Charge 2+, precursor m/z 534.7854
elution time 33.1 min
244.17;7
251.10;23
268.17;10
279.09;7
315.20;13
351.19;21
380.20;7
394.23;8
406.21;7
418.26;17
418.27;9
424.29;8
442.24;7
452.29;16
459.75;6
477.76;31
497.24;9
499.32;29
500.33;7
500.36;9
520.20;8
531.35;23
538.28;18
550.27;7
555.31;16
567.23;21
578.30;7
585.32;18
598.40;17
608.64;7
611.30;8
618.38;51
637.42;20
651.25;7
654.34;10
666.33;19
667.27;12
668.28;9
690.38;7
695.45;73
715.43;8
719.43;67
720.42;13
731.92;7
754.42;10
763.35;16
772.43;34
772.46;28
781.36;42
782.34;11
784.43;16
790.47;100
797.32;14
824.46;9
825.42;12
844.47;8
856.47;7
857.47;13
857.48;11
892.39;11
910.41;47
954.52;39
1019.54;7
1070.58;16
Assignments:
418.26: y4
531.35: y5 +I
618.38: y6 +S
719.43: y7 +T
790.47: y8 +A
279.09: b2 +DY
772.46: y8-H2O
520.20: b5-H2O
251.10: a2
Plausible peptides:
- DYATSISLAK	99%
PTMs: none | Chemical formula: C47H77N11O17 | Mass error: +5.9 ppm | Bond coverage: 5 of 9 | Source protein: YaiO family outer membrane beta-barrel protein (yaiO, A0A3M7TK51) | Organism: Chryseobacterium nematophagum

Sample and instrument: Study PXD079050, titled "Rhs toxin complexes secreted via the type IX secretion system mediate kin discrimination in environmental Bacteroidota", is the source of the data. Derived from Chryseobacterium nematophagum. Sample details: material: culture supernatant (secreted proteins); time: overnight culture; extract: TCA precipitation. The proteins underwent trypsin digestion. MS/MS acquired on timsTOF HT.